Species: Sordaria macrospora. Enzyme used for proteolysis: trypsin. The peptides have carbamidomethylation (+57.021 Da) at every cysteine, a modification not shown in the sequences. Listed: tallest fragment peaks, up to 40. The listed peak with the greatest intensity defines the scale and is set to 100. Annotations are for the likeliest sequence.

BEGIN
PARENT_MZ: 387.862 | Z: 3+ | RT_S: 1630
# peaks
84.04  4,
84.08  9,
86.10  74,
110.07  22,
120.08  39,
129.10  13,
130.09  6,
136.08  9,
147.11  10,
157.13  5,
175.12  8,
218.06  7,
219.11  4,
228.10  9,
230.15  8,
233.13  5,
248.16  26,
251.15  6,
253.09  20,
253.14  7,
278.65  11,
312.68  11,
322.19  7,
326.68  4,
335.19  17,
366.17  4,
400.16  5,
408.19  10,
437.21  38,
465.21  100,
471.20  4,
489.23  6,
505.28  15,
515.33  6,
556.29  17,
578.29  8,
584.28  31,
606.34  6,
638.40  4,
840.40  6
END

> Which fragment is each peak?
147.11 (y1), 248.16 (y2), 408.19 (y3), 465.21 (y4), 578.29 (y5), 840.40 (y7), 489.23 (y8++), 322.19 (b3), 437.21 (b4), 219.11 (b4++), 584.28 (b5), 129.10 (y1-H2O), 130.09 (y1-NH3), 230.15 (y2-H2O), 157.13 (a2), 556.29 (a5), 218.06 (internal-GC), 251.15 (internal-LH), 253.09 (internal-HD), 366.17 (internal-LHD), 400.16 (internal-HDF), 84.08 (imm K-NH3), 86.10 (imm L/I), 110.07 (imm H), 120.08 (imm F)

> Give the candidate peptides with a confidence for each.
1. ALHDFLGCTK, 99%

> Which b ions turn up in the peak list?
b3, b4 and b5.

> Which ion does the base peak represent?
m/z 465.21: y4, the last 4 residues (GCTK), charge 1+.